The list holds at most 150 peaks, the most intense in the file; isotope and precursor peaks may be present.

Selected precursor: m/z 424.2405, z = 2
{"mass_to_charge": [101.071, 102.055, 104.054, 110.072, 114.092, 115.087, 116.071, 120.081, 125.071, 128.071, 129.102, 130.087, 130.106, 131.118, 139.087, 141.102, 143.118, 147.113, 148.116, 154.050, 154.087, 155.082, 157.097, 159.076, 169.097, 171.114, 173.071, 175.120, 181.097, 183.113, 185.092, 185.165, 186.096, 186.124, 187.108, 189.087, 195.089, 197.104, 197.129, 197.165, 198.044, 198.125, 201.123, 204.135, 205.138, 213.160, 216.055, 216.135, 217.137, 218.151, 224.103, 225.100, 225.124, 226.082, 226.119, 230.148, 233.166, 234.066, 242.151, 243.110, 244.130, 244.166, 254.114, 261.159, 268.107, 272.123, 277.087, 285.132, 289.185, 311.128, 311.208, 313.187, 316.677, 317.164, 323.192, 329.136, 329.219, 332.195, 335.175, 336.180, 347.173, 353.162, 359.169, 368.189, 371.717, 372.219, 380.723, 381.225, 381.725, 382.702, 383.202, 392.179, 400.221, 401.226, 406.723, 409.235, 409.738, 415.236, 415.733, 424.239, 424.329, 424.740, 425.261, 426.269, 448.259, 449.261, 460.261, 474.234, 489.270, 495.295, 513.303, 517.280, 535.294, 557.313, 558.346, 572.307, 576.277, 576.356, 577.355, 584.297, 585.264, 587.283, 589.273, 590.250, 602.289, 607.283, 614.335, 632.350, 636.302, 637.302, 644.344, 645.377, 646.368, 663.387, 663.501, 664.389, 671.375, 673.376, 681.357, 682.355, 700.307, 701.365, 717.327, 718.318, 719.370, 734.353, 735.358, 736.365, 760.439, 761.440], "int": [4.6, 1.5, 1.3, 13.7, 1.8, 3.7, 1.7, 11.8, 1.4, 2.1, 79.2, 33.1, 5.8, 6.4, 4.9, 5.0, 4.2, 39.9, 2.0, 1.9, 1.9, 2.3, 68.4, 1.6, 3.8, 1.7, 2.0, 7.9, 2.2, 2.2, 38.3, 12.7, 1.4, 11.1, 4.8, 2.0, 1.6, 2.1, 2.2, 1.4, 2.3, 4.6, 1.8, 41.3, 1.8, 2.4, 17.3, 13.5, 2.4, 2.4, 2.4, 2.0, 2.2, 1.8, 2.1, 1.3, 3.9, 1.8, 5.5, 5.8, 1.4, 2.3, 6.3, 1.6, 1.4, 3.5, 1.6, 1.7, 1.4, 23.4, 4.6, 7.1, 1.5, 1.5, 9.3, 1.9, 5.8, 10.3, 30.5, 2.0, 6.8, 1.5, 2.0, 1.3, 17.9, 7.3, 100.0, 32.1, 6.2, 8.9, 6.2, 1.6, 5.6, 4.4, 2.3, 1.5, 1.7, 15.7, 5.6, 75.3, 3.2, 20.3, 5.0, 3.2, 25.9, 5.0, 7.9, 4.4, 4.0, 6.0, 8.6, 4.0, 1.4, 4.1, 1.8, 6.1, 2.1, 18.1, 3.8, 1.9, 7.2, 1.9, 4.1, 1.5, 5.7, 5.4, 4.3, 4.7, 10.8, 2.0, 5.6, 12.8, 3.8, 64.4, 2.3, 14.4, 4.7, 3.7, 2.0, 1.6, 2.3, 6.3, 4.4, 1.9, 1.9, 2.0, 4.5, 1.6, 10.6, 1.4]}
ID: SPSKIMGK
Confidence: confident
Runners-up: none
Calculated mass: 846.4633 Da | Error: +3.7 ppm | Explained intensity: 72% | Bond coverage: 7 of 7 | Protein: Microsomal triglyceride transfer protein large subunit (MTTP, P55157) | Residues: 106-113 | Protein's organism: Homo sapiens | Precursor neutral mass: 846.466 Da | Order taken from the database: none
Assignments:
| m/z | ion |
|---|---|
| 147.113 | y1 |
| 204.135 | y2 |
| 335.175 | y3 |
| 448.259 | y4 |
| 576.356 | y5 |
| 663.387 | y6 |
| 332.195 | y6++ |
| 760.439 | y7 |
| 380.723 | y7++ |
| 185.092 | b2 |
| 272.123 | b3 |
| 400.221 | b4 |
| 513.303 | b5 |
| 644.344 | b6 |
| 701.365 | b7 |
| 129.102 | y1-H2O |
| 130.087 | y1-NH3 |
| 186.124 | y2-H2O |
| 187.108 | y2-NH3 |
| 317.164 | y3-H2O |
| 645.377 | y6-H2O |
| 323.192 | y6-H2O++ |
| 371.717 | y7-H2O++ |
| 254.114 | b3-H2O |
| 495.295 | b5-H2O |
| 157.097 | a2 |
| 244.130 | a3 |
| 673.376 | a7 |
| 415.236 | prec-H2O++ |
| 424.239 | prec++ |
| 198.125 | int SK-H2O |
| 216.135 | int SK |
| 311.208 | int SKI-H2O |
| 313.187 | int PSK |
| 329.219 | int SKI |
| 426.269 | int PSKI |
| 460.261 | int SKIM |
| 557.313 | int PSKIM |
| 614.335 | int PSKIMG |
| 104.054 | Imm-M |
| 130.106 | y1-H2O isotope |
| 148.116 | y1 isotope |
| 186.096 | b2 isotope |
| 205.138 | y2 isotope |
| 217.137 | int SK isotope |
| 336.180 | y3 isotope |
| 372.219 | y7-H2O++ isotope |
| 381.225 | y7++ isotope |
| 381.725 | y7++ 2nd isotope |
| 424.740 | prec++ isotope |
| 449.261 | y4 isotope |
| 577.355 | y5 isotope |
| 664.389 | y6 isotope |
| 761.440 | y7 isotope |

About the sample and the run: Material from Homo sapiens was analysed. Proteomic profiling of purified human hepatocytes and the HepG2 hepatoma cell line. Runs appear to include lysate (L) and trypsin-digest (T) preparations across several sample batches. The sample: method: Q Exactive, LC-MS/MS. Protein digestion was performed with trypsin. Frag. method: HCD.